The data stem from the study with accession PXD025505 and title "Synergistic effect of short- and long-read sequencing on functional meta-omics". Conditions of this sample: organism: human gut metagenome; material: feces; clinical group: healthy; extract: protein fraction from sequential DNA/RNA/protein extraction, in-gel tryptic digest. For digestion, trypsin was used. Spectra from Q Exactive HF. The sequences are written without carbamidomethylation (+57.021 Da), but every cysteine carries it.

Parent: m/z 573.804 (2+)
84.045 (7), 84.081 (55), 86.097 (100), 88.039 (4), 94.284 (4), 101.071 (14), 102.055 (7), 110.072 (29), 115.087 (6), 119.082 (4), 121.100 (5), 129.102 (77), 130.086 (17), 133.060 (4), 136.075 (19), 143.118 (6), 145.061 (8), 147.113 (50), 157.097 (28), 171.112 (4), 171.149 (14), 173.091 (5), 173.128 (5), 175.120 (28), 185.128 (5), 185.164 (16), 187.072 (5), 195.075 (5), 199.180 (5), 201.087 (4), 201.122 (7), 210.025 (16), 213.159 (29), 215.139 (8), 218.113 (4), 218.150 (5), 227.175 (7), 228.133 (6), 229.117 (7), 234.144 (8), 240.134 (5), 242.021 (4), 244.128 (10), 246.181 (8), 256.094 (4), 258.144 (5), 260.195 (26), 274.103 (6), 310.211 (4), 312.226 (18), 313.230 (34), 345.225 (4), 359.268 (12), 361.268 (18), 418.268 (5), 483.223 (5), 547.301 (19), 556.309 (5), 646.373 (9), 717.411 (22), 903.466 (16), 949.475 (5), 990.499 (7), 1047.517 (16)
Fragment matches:
147.11: y1 +K
246.18: y2 +V
418.27: y4 +TA
547.30: y5 +E
646.37: y6 +V
717.41: y7 +A
903.47: y9 +GE
990.50: y10 +S
1047.52: y11 +G
157.10: b2 +VG
244.13: b3 +S
130.09: y1-NH3
483.22: b6-H2O
129.10: a2
256.09: int. SGE-H2O
274.10: int. SGE
84.05: imm. E-H2O
84.08: imm. K-NH3
102.06: imm. E
Possible sequences: {"VGSGEAVETAVK": 0.99}
Mods: none; Chemical formula: C48H83N13O19; Calculated mass: 1145.5928 Da; Matched intensity: 41%; Observed mass: 1145.593 Da